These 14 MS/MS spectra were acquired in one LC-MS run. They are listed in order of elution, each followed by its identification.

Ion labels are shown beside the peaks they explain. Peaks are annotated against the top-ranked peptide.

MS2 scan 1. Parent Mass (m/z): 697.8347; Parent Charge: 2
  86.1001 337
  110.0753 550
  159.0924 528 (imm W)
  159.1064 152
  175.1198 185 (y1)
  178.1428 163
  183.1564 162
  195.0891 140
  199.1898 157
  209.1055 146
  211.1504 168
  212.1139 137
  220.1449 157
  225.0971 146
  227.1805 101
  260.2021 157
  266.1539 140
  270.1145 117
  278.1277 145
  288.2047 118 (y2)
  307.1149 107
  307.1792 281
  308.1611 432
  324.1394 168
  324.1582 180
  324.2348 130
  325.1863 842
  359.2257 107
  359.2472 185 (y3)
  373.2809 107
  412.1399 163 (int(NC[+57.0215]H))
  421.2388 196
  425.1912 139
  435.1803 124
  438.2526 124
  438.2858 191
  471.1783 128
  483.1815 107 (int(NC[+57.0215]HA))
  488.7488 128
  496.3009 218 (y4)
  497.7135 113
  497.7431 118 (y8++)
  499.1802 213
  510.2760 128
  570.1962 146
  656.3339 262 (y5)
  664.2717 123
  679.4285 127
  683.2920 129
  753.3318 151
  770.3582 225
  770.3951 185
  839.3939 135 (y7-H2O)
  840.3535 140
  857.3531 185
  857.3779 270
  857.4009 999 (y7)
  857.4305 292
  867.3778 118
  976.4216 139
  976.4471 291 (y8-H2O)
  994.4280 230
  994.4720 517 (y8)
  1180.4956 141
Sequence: ITWHSNC[+57.0215]HALR (confidence 99%)
Matched intensity: 29%
Cleavages seen: 7 of 10
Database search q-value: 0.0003

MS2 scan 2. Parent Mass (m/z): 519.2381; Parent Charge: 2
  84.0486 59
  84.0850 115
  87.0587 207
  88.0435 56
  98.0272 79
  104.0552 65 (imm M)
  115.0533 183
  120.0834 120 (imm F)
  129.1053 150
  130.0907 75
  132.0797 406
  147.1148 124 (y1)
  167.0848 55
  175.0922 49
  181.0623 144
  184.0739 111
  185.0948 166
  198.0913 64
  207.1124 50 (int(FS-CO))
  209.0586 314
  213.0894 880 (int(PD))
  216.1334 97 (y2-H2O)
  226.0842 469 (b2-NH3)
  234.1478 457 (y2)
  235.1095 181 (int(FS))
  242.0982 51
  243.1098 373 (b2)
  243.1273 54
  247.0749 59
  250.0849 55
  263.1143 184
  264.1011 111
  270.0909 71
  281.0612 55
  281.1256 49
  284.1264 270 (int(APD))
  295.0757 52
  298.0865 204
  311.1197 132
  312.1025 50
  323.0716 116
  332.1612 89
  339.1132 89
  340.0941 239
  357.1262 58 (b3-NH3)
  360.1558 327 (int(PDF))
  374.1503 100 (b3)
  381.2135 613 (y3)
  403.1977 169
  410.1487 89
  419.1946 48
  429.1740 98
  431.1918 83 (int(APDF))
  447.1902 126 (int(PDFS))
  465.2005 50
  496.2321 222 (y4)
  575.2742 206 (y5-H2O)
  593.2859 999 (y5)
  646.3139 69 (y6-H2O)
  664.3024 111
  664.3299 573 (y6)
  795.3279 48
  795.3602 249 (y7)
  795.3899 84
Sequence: NQMAPDFSK (confidence 99%)
Matched intensity: 59%
Cleavages seen: 7 of 8
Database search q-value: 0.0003

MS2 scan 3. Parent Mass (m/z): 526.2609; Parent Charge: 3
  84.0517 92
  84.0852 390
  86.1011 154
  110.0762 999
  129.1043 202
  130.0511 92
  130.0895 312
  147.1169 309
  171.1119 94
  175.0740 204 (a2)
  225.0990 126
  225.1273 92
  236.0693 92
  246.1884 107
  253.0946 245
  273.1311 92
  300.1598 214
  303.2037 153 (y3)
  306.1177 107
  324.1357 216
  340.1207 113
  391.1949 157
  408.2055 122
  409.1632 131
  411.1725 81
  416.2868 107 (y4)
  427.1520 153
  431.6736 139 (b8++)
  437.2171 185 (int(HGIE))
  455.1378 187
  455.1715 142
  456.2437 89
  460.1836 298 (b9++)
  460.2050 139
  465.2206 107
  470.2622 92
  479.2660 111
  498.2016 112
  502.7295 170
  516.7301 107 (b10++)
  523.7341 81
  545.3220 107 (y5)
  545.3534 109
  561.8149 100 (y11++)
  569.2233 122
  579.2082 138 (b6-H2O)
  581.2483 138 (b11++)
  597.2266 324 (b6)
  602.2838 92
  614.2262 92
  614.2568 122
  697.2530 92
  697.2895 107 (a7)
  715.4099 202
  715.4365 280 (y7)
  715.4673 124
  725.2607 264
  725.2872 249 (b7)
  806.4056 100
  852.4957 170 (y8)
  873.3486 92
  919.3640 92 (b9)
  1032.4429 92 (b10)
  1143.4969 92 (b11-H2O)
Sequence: DSDHAAQHGIELGVK (confidence 99%)
Matched intensity: 30%
Cleavages seen: 8 of 14
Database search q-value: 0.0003

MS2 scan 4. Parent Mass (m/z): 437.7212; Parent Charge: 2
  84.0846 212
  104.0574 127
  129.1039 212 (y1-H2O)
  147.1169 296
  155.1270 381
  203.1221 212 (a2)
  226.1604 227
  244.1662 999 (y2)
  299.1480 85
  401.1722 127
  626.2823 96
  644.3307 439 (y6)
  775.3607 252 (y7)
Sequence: VMGLDDPK (confidence 90%)
Matched intensity: 58%
Cleavages seen: 3 of 7
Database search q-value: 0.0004

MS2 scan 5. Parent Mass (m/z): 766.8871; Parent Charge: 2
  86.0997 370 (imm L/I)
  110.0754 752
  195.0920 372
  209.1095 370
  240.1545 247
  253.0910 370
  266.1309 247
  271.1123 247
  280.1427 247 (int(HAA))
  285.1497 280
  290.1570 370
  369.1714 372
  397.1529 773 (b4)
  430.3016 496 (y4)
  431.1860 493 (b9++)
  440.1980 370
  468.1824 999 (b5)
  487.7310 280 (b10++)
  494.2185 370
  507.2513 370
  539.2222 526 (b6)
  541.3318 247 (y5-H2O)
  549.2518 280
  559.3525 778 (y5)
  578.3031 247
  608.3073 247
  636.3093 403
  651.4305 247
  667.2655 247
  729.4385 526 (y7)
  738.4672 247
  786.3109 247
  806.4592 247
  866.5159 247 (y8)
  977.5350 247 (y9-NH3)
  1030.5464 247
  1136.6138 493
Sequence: GSDHAAQHGIELGLK (confidence 99%)
Matched intensity: 44%
Cleavages seen: 8 of 14
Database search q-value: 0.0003

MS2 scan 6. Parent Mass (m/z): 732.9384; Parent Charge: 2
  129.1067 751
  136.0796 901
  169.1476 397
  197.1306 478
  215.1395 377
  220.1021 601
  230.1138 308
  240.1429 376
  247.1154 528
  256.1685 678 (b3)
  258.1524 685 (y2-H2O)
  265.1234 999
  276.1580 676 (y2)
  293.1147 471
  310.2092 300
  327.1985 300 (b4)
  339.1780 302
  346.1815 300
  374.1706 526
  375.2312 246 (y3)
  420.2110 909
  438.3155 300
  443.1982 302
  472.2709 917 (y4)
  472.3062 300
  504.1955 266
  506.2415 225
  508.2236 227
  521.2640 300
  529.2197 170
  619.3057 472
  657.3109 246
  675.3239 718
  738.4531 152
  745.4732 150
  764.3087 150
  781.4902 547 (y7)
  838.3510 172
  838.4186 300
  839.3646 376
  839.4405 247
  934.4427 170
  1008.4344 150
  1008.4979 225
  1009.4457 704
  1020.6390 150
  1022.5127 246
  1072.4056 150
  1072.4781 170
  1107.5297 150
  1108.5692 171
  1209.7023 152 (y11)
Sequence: GVVATQKPVIPVEK (confidence 90%)
Matched intensity: 21%
Cleavages seen: 6 of 13
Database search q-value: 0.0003

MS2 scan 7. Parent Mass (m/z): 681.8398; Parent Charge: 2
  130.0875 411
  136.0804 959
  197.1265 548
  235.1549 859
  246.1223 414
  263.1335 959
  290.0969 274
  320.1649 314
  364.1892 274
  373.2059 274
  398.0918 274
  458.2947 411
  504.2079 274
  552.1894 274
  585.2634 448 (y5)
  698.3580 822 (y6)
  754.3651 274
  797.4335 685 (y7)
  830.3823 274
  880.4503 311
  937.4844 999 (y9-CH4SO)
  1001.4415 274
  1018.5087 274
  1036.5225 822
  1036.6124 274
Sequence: VYVGM[+15.9949]VIGEHSR (confidence 90%)
Matched intensity: 25%
Cleavages seen: 3 of 11
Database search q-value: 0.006

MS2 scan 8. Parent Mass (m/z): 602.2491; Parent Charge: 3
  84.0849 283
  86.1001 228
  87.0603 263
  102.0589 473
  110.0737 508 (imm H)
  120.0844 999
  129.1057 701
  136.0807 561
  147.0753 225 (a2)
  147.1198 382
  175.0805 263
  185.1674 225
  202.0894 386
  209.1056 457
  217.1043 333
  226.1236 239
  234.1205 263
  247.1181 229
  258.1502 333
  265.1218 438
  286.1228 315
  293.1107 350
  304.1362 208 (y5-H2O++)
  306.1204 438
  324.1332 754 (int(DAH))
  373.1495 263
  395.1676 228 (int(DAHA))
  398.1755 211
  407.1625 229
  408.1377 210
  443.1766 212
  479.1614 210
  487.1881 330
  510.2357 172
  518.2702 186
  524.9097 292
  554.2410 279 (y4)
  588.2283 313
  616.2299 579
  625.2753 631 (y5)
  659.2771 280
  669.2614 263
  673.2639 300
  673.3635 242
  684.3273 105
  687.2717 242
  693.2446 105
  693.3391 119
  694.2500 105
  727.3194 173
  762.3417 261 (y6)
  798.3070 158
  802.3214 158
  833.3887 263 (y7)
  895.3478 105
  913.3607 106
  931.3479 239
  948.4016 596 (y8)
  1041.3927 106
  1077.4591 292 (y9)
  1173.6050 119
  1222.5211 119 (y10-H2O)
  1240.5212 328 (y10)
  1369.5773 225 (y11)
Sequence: SSNFEYEDAHADYEK (confidence 99%)
Matched intensity: 26%
Cleavages seen: 8 of 14
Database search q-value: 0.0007

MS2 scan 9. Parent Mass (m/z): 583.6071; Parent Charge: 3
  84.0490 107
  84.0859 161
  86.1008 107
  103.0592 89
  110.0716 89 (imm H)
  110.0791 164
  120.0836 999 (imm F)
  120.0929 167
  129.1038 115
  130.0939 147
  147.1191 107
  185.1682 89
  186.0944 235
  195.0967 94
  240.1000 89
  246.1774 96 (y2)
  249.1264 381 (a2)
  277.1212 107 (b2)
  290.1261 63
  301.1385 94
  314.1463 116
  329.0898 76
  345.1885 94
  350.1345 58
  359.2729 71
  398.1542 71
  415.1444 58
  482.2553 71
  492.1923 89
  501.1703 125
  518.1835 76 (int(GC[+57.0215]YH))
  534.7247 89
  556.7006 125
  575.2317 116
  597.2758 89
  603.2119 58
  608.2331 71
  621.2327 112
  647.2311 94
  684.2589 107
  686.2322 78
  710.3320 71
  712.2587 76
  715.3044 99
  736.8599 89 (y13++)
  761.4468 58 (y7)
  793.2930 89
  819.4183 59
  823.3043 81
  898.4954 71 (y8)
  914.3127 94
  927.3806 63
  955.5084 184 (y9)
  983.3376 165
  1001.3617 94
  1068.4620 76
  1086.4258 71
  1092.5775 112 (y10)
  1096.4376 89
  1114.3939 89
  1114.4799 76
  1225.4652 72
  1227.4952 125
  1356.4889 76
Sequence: FEGC[+57.0215]YHGHSDSLLVK (confidence 90%)
Matched intensity: 30%
Cleavages seen: 6 of 14
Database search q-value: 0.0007

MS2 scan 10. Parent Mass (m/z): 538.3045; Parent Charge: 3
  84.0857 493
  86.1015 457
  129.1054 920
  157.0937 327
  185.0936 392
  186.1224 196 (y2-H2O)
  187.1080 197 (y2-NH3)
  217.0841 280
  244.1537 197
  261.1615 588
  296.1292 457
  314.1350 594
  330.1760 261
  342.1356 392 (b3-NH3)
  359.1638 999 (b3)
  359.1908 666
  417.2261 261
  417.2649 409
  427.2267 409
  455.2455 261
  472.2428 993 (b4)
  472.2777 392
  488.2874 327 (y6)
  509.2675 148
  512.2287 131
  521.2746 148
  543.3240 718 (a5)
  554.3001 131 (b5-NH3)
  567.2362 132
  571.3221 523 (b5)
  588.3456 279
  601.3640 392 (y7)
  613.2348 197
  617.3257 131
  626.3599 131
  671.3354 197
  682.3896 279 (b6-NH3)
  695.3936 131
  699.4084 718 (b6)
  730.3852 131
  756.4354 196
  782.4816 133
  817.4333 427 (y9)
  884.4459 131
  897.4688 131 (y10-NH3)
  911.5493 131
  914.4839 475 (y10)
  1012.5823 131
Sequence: RSDIVKPSELAGVGGK (confidence 90%)
Matched intensity: 41%
Cleavages seen: 7 of 15
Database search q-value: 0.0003

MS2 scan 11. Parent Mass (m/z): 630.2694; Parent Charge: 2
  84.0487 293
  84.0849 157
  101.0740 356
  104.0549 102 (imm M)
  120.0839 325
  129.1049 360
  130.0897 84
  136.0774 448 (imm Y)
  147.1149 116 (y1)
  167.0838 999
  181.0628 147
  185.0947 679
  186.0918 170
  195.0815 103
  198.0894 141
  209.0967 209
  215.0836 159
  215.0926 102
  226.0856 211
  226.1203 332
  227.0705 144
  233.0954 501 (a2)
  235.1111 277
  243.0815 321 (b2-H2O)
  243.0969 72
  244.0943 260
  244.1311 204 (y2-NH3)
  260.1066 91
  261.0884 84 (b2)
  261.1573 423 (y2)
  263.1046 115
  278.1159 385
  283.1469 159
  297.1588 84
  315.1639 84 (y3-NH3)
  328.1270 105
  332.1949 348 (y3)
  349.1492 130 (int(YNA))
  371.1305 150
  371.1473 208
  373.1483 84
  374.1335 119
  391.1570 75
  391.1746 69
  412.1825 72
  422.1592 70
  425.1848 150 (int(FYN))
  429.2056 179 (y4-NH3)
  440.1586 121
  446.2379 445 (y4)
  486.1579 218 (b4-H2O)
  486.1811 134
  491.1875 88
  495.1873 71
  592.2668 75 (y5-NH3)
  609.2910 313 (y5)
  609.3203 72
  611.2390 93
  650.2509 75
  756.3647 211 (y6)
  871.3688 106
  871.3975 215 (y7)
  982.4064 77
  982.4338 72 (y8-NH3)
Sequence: EMQDFYNANK (confidence 99%)
Matched intensity: 36%
Cleavages seen: 8 of 9
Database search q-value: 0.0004

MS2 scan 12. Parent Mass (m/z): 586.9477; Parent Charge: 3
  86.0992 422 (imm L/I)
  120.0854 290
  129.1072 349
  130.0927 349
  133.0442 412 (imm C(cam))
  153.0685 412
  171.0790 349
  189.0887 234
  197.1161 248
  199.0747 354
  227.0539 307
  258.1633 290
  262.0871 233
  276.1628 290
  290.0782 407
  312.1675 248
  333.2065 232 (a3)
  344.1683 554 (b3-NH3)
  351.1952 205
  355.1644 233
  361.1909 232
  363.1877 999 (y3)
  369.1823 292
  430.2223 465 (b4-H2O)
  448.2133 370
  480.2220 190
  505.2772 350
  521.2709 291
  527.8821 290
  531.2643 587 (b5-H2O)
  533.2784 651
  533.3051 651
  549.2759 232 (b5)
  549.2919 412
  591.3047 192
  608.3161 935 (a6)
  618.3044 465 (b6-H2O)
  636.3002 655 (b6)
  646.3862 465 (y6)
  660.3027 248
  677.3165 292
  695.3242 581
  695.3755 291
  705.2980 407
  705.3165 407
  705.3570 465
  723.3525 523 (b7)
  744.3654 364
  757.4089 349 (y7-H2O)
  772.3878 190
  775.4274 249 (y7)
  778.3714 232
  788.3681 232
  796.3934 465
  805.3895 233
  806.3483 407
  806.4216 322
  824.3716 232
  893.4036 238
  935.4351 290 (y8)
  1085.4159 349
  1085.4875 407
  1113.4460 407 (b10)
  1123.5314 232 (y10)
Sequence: RGFSTSSTC[+57.0215]EIGLSEK (confidence 90%)
Matched intensity: 36%
Cleavages seen: 7 of 15
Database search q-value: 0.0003

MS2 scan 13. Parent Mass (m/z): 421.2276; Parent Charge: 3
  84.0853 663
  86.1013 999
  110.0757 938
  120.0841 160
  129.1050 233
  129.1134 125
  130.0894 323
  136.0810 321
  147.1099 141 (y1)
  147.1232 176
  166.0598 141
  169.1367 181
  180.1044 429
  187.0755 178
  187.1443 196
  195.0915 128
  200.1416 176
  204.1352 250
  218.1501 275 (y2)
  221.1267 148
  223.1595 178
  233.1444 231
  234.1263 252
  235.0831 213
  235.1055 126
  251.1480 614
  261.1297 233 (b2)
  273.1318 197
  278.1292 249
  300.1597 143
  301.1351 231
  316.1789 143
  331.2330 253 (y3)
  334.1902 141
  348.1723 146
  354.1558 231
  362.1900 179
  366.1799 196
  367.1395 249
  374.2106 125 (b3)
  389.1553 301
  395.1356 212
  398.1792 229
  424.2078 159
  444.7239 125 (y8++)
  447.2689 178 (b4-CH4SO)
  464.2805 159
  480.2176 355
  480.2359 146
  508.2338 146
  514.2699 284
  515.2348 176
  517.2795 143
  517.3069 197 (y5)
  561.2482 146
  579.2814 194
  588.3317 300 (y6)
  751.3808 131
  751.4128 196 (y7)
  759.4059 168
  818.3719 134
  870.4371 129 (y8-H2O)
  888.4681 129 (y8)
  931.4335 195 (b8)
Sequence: LM[+15.9949]LHYAGELAK (confidence 99%)
Matched intensity: 16%
Cleavages seen: 8 of 10
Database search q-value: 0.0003

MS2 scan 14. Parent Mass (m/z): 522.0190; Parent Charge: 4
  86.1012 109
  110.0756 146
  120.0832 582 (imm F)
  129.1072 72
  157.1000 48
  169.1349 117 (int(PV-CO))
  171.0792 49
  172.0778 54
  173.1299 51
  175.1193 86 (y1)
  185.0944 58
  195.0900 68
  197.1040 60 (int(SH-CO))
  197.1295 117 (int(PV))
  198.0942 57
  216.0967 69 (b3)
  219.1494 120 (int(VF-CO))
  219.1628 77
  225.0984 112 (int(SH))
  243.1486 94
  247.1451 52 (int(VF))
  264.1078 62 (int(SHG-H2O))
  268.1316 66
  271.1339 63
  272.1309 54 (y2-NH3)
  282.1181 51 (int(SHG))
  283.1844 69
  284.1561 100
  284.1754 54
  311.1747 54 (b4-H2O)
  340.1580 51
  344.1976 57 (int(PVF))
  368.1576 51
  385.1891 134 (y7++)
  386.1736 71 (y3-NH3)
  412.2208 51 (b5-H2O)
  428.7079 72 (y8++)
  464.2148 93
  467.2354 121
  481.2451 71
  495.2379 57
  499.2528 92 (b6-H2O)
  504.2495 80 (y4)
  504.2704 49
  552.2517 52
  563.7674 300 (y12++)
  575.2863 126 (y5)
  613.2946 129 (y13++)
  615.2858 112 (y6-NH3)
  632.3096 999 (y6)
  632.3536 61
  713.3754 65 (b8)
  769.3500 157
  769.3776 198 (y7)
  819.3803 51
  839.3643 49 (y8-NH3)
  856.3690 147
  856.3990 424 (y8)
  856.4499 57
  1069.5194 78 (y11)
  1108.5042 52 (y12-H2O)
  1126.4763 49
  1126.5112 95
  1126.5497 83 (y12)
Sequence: AGSITSPVFVGGGVSHGATNNR (confidence 99%)
Matched intensity: 66%
Cleavages seen: 11 of 21
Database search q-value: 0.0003

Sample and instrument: Sample conditions: organism: Helicobacter pylori. Protease used: trypsin.